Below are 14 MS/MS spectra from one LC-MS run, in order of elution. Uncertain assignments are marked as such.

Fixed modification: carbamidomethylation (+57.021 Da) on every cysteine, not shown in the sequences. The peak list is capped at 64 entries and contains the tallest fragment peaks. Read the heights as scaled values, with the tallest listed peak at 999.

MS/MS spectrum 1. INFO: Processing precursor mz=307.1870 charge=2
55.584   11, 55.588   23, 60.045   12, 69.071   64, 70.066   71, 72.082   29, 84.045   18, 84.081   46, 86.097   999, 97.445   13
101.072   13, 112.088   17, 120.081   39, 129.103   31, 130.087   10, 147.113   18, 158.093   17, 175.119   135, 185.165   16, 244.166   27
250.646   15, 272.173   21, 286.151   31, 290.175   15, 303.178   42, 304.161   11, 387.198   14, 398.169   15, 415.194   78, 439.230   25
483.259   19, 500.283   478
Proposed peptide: no reliable match

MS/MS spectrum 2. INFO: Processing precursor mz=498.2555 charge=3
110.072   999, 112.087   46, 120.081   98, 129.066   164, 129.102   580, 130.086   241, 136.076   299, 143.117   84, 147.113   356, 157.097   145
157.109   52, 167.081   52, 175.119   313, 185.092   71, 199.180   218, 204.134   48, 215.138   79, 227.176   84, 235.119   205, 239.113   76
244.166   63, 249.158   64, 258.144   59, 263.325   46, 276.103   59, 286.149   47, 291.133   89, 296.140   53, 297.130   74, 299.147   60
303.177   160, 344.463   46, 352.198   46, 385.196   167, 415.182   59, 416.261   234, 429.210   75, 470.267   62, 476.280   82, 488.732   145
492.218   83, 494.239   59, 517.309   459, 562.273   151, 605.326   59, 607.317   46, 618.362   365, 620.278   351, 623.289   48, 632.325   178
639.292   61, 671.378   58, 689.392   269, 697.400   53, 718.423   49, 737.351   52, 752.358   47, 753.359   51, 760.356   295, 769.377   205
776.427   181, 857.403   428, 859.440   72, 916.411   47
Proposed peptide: AGPHEQPSATTLQR (firm)
Interpreted peaks:
ion	m/z
Imm-H	110.072
y4	517.309
y5	618.362
b6	620.278
y1	175.119
y6	689.392
y3	416.261
int(PH)	235.119
y7	776.427
b2	129.066
y2	303.177
b10++	488.732
int(PS-CO)	157.097
b5	492.218
int(TL)	215.138
int(PS)	185.092
y6-H2O	671.378
int(PS-H2O)	167.081
y1-H2O	157.109
y2-NH3	286.149
Imm-R-NH3	112.087

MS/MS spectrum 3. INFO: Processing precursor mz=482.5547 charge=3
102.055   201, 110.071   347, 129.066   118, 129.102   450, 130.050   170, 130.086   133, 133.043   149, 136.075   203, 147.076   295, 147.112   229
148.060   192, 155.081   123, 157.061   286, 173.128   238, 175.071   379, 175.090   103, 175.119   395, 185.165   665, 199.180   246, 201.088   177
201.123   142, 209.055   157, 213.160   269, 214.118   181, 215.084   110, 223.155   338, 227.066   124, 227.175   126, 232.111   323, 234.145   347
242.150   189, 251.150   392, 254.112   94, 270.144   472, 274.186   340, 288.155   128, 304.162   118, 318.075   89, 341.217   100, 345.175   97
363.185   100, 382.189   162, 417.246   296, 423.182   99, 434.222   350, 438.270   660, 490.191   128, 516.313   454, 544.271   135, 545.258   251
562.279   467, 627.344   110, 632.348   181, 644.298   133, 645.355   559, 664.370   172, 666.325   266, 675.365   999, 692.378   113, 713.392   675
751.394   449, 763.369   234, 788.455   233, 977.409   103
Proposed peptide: no peptide assigned

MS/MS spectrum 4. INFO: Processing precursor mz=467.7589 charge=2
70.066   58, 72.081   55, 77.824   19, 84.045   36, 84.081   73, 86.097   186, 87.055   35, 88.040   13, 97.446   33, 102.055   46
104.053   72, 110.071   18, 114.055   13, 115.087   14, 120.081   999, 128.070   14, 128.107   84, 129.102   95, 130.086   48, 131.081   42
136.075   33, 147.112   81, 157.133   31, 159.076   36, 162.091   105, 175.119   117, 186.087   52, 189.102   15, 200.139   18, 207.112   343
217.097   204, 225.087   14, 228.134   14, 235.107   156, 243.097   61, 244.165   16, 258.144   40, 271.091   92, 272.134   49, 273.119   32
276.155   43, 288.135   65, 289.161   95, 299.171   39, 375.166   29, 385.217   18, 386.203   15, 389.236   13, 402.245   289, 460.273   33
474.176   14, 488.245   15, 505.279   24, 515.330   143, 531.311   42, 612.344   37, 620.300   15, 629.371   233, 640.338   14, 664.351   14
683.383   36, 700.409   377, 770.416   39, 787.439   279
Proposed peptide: FSANIINR (firm)
Interpreted peaks:
ion	m/z
Imm-F	120.081
y6	700.409
a2	207.112
y3	402.245
y7	787.439
y5	629.371
b2-H2O	217.097
Imm-L/I	86.097
b2	235.107
y4	515.330
y1	175.119
y2	289.161
b3-H2O	288.135
int(AN)	186.087
y2-NH3	272.134
int(SA-CO)	131.081
y7-NH3	770.416
int(ANI)	299.171
y5-NH3	612.344
int(SA)	159.076
y6-NH3	683.383
Imm-N	87.055
int(SAN)	273.119
y3-NH3	385.217
int(NI-CO)	200.139
int(SANI)	386.203
int(NI)	228.134

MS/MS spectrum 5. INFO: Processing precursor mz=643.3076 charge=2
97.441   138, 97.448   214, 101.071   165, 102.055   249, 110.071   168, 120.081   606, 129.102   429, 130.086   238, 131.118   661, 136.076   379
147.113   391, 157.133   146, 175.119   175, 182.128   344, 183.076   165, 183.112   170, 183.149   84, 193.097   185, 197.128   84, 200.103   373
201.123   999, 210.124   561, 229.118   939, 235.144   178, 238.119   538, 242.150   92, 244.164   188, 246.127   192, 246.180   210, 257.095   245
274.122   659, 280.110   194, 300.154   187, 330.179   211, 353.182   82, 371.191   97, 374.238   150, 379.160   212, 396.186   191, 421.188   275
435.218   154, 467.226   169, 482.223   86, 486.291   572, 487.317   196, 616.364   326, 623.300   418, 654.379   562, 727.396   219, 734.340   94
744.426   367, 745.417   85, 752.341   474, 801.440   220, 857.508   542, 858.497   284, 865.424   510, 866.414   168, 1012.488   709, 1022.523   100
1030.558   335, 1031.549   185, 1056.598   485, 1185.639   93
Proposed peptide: LCFLESTSNSK (firm)
Interpreted peaks:
ion	m/z
y9	1012.488
b2	274.122
Imm-F	120.081
y8	865.424
y7	752.341
y1-H2O	129.102
y6	623.300
y1	147.113
b3	421.188
Imm-E	102.055
y1-NH3	130.086
y3-H2O	330.179
a2	246.127
y4	435.218
y7-H2O	734.340

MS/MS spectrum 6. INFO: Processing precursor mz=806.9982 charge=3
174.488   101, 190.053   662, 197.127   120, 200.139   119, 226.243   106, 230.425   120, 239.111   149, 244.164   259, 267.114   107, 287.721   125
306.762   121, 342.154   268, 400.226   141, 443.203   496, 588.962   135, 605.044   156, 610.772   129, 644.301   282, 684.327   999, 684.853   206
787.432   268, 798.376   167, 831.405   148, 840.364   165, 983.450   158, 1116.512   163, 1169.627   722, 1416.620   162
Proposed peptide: [+42.0106]-M[+15.9949]LNNLTDCEDGDGGANPGDGNPK (good)
Interpreted peaks:
ion	m/z
y7	684.327
b1	190.053
b5	644.301
y2	244.164
y8	798.376
y11	983.450

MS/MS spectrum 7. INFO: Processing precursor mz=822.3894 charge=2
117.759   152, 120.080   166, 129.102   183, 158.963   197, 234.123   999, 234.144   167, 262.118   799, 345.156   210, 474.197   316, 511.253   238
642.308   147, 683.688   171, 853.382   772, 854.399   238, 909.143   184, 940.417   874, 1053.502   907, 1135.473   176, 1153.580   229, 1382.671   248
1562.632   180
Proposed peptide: NFTEVLSPNMYNSK (good)
Interpreted peaks:
ion	m/z
a2	234.123
y9	1053.502
y8	940.417
b2	262.118
y7	853.382
b4-H2O	474.197
y12	1382.671
y4	511.253
b3-H2O	345.156
y1-H2O	129.102
y2	234.144
Imm-F	120.080

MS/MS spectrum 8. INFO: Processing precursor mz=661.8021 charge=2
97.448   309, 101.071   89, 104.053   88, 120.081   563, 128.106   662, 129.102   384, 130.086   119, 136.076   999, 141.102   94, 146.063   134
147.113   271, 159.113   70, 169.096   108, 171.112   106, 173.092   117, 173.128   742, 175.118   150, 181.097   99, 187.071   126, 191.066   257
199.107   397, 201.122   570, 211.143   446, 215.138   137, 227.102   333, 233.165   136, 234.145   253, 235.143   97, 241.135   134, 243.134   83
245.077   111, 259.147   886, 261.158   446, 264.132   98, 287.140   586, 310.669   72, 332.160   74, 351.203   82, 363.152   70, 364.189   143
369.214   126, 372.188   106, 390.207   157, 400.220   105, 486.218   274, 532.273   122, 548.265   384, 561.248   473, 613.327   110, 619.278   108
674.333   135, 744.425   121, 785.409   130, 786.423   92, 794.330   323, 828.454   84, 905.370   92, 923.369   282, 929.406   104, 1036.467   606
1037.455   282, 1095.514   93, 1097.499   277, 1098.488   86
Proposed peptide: no peptide assigned

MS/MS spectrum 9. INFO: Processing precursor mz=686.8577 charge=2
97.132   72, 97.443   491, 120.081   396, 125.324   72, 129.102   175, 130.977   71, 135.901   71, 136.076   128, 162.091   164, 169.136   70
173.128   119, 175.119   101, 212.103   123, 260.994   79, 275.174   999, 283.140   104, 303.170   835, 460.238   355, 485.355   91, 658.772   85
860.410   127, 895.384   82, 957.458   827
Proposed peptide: no reliable match

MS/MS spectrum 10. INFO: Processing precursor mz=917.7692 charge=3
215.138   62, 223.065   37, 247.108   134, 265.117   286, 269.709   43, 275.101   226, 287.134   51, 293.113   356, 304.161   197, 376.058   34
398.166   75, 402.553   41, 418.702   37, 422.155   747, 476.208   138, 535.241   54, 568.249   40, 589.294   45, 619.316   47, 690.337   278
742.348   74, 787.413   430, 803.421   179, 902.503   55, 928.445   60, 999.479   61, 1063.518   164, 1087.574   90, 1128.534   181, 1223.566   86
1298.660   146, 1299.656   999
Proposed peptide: unidentified

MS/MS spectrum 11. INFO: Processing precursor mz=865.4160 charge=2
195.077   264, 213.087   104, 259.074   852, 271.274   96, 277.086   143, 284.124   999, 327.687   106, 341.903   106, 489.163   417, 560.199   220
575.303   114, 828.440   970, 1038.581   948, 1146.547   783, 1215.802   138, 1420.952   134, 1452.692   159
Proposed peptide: unknown

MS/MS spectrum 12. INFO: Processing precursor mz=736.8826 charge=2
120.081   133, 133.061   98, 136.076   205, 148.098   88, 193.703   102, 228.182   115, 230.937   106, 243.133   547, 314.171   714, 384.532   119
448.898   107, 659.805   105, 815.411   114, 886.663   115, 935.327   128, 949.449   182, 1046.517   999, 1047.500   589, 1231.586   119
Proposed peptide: IEALPPELFQCR (good)
Interpreted peaks:
ion	m/z
y8	1046.517
b3	314.171
b2	243.133
y7	949.449
Imm-F	120.081

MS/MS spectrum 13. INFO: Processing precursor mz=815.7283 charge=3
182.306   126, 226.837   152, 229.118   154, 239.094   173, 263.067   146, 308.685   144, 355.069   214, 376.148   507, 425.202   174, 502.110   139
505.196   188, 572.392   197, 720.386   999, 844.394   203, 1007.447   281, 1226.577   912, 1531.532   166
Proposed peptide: M[+15.9949]DLEKPNYIVPDYMPVVYDK (good)
Interpreted peaks:
ion	m/z
y6	720.386
y10	1226.577
b3	376.148
b8	1007.447
b7	844.394
b4	505.196
y3	425.202
int(DL)	229.118
b2	263.067

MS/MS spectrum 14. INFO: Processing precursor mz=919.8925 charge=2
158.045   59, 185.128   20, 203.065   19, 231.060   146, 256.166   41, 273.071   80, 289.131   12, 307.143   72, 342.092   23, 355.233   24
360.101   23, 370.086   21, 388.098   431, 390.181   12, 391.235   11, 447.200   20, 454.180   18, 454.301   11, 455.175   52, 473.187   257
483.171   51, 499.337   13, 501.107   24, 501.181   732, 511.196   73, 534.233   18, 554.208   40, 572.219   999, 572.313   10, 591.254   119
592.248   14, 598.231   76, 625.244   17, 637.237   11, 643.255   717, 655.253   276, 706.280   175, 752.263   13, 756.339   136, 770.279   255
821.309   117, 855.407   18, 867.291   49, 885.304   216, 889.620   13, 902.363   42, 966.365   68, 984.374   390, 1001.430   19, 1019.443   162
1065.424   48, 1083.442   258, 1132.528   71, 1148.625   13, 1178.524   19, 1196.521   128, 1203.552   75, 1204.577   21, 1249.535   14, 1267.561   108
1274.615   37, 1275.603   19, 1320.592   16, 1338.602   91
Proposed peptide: no reliable match

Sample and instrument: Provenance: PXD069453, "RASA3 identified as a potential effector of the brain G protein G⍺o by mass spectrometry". Biological source: Mus musculus. Experimental condition: material: whole brain lysate immunoprecipitate; treatment: control IgG IP; extract: gel plug in-gel tryptic digest. Digestion was done with trypsin. The instrument in this experiment was Q Exactive Plus; ions were fragmented by HCD.